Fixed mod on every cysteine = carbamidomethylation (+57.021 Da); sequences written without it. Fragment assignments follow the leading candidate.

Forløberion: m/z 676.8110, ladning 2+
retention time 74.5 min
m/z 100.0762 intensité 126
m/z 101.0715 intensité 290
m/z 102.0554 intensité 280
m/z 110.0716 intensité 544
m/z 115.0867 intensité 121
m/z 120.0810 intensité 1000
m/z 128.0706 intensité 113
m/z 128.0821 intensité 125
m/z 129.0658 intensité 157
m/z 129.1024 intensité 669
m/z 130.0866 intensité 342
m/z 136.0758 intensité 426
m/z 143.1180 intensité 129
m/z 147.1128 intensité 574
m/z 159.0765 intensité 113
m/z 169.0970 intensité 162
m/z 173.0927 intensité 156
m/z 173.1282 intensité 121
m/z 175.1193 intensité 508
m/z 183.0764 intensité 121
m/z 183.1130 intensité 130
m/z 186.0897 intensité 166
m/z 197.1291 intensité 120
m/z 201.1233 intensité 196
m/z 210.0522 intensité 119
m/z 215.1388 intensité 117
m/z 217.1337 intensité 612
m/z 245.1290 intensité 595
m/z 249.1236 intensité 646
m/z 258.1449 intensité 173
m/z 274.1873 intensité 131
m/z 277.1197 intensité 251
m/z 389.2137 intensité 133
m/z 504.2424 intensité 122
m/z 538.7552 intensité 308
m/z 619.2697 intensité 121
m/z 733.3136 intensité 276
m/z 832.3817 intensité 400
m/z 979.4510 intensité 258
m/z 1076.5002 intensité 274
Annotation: 147.11: y1 +K, 389.21: y3 +NQ, 504.24: y4 +D, 619.27: y5 +D, 733.31: y6 +N, 832.38: y7 +V, 979.45: y8 +F, 1076.50: y9 +P, 538.76: y9²⁺, 277.12: b2 +FE, 129.10: y1-H2O, 130.09: y1-NH3, 258.14: y2-NH3, 249.12: a2, 217.13: PF-CO internal, 245.13: PF internal, 101.07: Imm-Q, 102.06: Imm-E, 120.08: Imm-F
Assignment: FEPFVNDDNQK
Match probability: 0.99
Lower-ranked matches: none found
Modified residues: none; Molecular formula: C60H85N15O21; Matched intensity: 65%; Taxon: Caenorhabditis elegans

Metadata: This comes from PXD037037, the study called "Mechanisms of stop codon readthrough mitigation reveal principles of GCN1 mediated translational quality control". The study's record names Caenorhabditis elegans and Homo sapiens. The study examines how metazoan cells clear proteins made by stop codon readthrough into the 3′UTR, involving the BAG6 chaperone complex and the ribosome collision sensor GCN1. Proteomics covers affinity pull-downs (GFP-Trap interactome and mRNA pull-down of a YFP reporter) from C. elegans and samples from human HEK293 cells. The peptides result from digestion with trypsin. Instrument and fragmentation method: Q Exactive HF, HCD.